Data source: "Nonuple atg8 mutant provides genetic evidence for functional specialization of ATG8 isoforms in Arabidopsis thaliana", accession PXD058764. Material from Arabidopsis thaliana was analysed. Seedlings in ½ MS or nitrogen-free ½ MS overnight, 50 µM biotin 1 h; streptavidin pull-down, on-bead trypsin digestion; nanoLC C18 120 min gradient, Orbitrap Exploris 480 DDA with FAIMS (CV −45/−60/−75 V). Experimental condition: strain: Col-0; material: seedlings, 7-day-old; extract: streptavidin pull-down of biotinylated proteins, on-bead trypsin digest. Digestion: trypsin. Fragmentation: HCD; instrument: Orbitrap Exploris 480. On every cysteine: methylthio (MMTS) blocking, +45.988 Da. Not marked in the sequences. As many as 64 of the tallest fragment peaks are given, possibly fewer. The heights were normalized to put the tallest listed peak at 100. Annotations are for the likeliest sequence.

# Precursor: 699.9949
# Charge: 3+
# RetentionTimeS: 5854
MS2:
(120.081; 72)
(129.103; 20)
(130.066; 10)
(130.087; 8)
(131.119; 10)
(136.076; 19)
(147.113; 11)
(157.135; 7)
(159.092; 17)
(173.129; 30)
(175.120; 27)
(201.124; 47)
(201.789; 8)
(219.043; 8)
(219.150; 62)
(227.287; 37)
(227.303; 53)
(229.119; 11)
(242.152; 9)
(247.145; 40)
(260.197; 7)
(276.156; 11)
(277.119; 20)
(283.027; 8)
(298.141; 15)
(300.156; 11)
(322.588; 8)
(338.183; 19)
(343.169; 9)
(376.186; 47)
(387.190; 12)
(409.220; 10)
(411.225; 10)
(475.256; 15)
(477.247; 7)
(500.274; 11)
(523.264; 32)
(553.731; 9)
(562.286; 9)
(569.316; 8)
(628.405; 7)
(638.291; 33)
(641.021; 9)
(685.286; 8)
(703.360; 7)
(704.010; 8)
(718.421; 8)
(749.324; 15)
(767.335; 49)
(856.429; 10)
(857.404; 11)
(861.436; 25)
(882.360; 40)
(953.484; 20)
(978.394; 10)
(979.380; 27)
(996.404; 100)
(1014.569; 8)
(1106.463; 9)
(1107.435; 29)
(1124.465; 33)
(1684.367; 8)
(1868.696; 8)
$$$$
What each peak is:
| m/z | ion |
|---|---|
| 175.120 | y1 +R |
| 338.183 | y2 +Y |
| 409.220 | y3 +A |
| 523.264 | y4 +N |
| 638.291 | y5 +D |
| 767.335 | y6 +E |
| 882.360 | y7 +D |
| 996.404 | y8 +N |
| 1124.465 | y9 +Q |
| 247.145 | b2 +VF |
| 376.186 | b3 +E |
| 475.256 | b4 +V |
| 562.286 | b5 +S |
| 861.436 | b8 +LAD |
| 749.324 | y6-18 |
| 978.394 | y8-18 |
| 979.380 | y8-17 |
| 1107.435 | y9-17 |
| 553.731 | y9-18^2+ |
| 219.150 | a2 |
| 173.129 | internal SL-28 |
| 201.124 | internal SL |
| 229.119 | internal EV |
| 242.152 | internal LQ |
| 277.119 | internal FE |
| 300.156 | internal LAD |
| 387.190 | internal SLAD |
| 120.081 | immonium F |
| 136.076 | immonium Y |
Hits:
#1 VFEVSLADLQNDEDNAYR, 99%
Molecular formula: C90H136N24O34
Theoretical neutral mass: 2096.9651 Da
Share of listed intensity explained: 68%
Protein: Small ribosomal subunit protein eS1y (RPS3AB, Q42262)
Protein positions: 65-82
Observed mass: 2096.963 Da